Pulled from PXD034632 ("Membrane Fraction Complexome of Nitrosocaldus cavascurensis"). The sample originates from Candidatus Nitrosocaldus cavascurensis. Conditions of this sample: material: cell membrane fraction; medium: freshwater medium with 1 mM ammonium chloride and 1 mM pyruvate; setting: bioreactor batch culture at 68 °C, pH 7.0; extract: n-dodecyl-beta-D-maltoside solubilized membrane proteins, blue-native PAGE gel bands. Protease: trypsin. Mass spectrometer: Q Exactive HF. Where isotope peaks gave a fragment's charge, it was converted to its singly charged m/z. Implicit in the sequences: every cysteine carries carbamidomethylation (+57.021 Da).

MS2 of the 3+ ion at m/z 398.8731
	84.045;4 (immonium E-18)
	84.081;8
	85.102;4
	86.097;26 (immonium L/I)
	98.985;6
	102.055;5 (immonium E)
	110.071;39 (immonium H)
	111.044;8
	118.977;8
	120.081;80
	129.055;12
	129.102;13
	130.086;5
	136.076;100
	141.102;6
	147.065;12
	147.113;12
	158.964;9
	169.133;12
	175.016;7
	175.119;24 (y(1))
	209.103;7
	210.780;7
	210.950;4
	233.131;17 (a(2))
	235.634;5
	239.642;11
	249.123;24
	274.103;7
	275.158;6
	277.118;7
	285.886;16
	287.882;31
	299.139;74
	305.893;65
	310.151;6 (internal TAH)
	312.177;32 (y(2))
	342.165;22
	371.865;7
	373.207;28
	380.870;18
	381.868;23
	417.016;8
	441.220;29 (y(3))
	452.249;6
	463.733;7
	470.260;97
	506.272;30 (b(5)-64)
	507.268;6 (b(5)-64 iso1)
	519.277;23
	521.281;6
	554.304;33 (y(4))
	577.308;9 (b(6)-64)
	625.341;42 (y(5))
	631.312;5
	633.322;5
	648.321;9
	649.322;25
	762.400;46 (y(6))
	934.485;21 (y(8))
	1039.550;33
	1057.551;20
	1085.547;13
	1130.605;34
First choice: M(ox)LTAHALEHR
Assignment confidence: almost certain
Not ruled out: none close
Backbone bonds with an ion: 7 of 9
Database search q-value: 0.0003
Protein match: Exosortase/archaeosortase family protein (NCAV_0569, A0A2K5AQ47)
Precursor neutral mass: 1193.597 Da
Residues whose order the peaks leave open: M1-L2, T3-A4